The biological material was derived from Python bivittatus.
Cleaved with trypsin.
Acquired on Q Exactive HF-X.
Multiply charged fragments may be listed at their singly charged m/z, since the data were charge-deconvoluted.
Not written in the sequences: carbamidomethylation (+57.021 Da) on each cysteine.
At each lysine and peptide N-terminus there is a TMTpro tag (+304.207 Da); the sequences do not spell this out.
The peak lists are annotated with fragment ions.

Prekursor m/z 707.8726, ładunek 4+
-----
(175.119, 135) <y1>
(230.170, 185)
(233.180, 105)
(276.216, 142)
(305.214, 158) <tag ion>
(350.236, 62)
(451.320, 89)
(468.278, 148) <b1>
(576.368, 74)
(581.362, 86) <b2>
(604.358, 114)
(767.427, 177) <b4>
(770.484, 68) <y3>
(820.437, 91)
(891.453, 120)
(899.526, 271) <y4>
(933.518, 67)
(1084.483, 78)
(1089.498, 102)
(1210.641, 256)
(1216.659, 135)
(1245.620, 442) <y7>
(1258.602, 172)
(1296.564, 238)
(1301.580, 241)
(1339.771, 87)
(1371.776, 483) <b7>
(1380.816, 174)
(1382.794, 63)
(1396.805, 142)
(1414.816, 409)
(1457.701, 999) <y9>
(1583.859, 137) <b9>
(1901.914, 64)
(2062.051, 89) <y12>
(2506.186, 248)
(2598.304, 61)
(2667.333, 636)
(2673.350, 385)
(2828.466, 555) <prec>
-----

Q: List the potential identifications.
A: YLADKGDPDACDEYKR - 99%

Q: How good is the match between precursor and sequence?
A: Error in ppm: -0.7 (calculated m/z 707.8731).